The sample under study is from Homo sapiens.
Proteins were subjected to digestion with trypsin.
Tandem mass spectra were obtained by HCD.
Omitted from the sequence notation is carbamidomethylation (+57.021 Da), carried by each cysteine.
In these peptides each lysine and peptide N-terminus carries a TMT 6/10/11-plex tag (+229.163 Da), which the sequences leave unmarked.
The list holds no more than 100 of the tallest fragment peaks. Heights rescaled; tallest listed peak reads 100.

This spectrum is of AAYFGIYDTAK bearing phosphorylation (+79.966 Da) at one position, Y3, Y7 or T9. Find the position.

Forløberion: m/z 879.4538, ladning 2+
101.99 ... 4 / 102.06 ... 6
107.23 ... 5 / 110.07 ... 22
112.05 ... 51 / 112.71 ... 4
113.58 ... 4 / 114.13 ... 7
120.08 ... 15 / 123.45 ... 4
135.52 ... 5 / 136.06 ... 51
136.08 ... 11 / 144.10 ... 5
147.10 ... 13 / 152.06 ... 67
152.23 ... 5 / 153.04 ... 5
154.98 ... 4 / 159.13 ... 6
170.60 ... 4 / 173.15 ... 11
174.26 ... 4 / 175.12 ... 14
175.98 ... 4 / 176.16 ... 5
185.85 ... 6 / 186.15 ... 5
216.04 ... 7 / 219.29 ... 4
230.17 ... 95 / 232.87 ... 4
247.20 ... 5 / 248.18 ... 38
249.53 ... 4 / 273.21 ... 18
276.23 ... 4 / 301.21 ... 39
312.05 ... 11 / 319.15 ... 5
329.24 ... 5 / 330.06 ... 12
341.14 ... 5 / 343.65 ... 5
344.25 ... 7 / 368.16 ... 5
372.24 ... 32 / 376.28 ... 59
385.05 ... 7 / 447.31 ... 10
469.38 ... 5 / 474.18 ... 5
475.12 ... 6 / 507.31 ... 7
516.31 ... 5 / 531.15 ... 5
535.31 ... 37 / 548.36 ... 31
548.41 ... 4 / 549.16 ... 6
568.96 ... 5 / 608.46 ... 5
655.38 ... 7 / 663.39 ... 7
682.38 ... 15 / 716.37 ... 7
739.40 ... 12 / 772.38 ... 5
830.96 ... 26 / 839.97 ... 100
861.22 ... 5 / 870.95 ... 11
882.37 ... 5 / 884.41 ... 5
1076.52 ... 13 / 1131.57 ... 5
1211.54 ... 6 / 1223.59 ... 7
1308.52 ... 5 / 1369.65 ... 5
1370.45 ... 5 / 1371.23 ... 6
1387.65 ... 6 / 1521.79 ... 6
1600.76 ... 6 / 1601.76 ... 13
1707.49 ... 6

Supporting ion data: y3 at 548.36 and y4 at 663.39. Fit: Y7, not T9. Looking at b3 at 535.31, b4 at 682.38 and y7 at 1076.52, the match is with Y7, not with Y3. Localized to Y7: AAYFGIY(+79.97)DTAK.

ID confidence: 0.99
Annotation:
120.08 → immonium F
136.08 → immonium Y
216.04 → immonium Y(ph)
230.17 → whole tag
273.21 → a1
301.21 → b1
344.25 → a2
368.16 → int(YFG)
372.24 → b2
376.28 → y1
447.31 → y2
507.31 → a3
531.15 → int(Y(+79.97)DTA)
535.31 → b3
548.36 → y3
663.39 → y4
682.38 → b4
739.40 → b5
1076.52 → y7
1223.59 → y8